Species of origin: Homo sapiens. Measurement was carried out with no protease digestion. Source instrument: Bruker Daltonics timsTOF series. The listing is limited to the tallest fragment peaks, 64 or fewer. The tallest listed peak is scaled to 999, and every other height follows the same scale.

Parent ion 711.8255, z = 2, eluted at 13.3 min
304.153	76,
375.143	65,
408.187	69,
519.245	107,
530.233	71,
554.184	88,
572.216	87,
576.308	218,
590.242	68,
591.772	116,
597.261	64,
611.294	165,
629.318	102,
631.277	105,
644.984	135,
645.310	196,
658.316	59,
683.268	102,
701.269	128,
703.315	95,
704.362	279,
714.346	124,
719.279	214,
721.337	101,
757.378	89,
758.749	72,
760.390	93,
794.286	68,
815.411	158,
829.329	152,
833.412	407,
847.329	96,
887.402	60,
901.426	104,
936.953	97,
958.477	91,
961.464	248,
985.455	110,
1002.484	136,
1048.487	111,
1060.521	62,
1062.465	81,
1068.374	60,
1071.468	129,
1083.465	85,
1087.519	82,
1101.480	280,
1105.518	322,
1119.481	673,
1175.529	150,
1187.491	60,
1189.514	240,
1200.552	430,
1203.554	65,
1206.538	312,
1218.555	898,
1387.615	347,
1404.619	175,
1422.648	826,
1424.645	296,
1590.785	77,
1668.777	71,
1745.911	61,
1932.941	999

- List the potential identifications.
  ESTGSQEQKSGVW
Conf.: firm

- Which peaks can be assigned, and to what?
  y2	304.153
b4	375.143
y7-H2O++	408.187
b6-H2O	572.216
y5	576.308
b6	590.242
b7-H2O	701.269
precursor-NH3++	703.315
y6	704.362
b7	719.279
y7-H2O	815.411
b8-H2O	829.329
y7	833.412
b8	847.329
y8	961.464
y9	1048.487
b10	1062.465
y10-H2O	1087.519
b11-H2O	1101.480
y10	1105.518
b11	1119.481
y11-NH3	1189.514
b12-H2O	1200.552
y11	1206.538
b12	1218.555
precursor	1422.648

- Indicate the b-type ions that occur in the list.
  b4, b6, b7, b8, b10, b11 and b12.

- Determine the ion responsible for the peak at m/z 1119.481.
  The m/z 1119.481 peak is b11, meaning the first 11 residues (ESTGSQEQKSG), charge 1+.